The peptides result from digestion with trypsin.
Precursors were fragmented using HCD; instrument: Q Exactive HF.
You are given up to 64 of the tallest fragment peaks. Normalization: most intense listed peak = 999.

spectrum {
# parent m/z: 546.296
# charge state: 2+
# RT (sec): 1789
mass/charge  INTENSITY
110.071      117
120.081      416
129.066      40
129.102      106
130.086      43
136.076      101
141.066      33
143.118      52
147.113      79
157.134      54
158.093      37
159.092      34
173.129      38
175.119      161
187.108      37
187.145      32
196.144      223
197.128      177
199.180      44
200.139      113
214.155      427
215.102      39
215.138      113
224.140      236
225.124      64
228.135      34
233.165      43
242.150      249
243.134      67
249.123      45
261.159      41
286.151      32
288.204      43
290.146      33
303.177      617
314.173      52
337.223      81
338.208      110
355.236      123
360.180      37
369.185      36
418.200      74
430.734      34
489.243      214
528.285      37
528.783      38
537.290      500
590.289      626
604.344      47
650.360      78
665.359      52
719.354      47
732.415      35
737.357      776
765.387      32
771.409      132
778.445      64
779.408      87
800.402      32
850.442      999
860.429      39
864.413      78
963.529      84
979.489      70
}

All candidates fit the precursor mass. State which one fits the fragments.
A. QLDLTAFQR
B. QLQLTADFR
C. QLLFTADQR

Choice C (QLLFTADQR). Matched b and y ions: 5 for A, 4 for B and 11 for C.

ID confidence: firm, 99%
Labelled peaks: 120.081 imm(F); 158.093 y1-17; 175.119 y1; 214.155 a2; 224.140 b2-18; 225.124 b2-17; 233.165 int. LF-28; 242.150 b2; 249.123 int. FT; 261.159 int. LF; 286.151 y2-17; 303.177 y2; 337.223 b3-18; 338.208 b3-17; 355.236 b3; 360.180 y6-18^2+; 369.185 y6^2+; 418.200 y3; 489.243 y4; 537.290 prec-18^2+; 590.289 y5; 719.354 y6-18; 737.357 y6; 771.409 b7-18; 850.442 y7; 963.529 y8